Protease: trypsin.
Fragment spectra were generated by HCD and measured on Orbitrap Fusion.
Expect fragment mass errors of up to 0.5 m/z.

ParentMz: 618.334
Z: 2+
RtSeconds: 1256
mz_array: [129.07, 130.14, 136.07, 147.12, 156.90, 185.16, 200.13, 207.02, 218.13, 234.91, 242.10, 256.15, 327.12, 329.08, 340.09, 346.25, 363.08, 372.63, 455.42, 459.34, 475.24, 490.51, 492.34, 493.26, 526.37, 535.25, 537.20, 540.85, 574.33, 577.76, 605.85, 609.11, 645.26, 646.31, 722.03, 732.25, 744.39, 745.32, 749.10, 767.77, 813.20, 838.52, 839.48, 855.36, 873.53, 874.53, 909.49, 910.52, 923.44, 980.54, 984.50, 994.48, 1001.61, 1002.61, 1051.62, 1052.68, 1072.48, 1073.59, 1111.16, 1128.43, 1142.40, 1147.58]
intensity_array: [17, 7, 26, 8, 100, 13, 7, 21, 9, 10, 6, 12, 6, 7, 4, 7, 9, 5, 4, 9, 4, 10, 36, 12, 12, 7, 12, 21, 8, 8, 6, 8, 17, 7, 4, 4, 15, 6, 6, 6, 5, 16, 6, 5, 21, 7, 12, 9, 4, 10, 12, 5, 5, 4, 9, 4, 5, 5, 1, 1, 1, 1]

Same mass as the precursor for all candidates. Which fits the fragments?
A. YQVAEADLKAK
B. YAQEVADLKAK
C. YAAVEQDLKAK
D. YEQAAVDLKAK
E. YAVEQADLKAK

Option B, YAQEVADLKAK. Matched b and y ions per candidate: 8 for A, 15 for B, 9 for C, 10 for D and 10 for E.

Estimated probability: 0.99
Peaks accounted for: 129.07 is y1-H2O | 147.12 is y1 | 200.13 is y2-H2O | 207.02 is a2 | 218.13 is y2 | 234.91 is b2 | 329.08 is y3-NH3 | 363.08 is b3 | 372.63 is y7^2 | 459.34 is y4 | 475.24 is b4-NH3 | 492.34 is b4 | 493.26 is b4 isotope | 574.33 is y5 | 609.11 is prec-H2O^2 | 645.26 is y6 or b6-NH3 | 744.39 is y7 | 745.32 is y7 isotope | 855.36 is y8-H2O | 873.53 is y8 | 874.53 is y8 isotope | 984.50 is y9-NH3